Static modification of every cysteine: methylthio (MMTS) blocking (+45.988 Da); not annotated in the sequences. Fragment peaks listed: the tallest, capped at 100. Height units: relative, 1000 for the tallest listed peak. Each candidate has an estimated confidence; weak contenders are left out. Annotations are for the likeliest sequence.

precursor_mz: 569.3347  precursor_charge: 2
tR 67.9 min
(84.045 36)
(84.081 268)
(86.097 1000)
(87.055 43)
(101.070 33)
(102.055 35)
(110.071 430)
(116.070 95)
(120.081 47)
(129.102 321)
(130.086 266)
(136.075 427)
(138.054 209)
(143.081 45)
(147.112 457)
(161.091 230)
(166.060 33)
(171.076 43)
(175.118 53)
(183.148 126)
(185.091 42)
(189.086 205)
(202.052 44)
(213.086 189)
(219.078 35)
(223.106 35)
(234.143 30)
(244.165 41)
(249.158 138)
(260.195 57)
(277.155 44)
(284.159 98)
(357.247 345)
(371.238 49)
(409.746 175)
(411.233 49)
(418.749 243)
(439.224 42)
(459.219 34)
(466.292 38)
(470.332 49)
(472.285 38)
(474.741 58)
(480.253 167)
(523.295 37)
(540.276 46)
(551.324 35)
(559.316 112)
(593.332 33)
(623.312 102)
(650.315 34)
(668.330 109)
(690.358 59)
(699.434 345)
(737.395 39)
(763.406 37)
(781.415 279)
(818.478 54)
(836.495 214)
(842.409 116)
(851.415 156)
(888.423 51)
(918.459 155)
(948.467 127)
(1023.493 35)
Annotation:
imm. L/I: 86.097
y1: 147.112
imm. H: 110.071
y3: 357.247
y6: 699.434
y1-H2O: 129.102
b7: 781.415
imm. K-NH3: 84.081
y1-NH3: 130.086
y7^2+: 418.749
a2: 161.091
y7: 836.495
b2: 189.086
y7-H2O^2+: 409.746
int(IHTQ): 480.253
b6: 668.330
b3-H2O: 284.159
y2: 260.195
y7-H2O: 818.478
a4: 411.233
y4: 470.332
b5: 540.276
b2-H2O: 171.076
b4: 439.224
y8-H2O^2+: 466.292
b7-H2O: 763.406
imm. Q-NH3: 84.045
b6-H2O: 650.315
imm. Q: 101.070
Best candidate: STIHTQLPIK
Est. probability: 0.99
Modified residues: none
Formula: C51H88N14O15
Precursor error: -0.4 ppm
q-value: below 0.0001
Order not fixed by the main ion series: S1-T2

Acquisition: Organism: Saccharomyces cerevisiae. The sample: material: whole cell lysate, affinity pulldown eluate; medium: YPD; time: mid-exponential phase. Cleaved with trypsin. For these measurements the instrument was Q Exactive.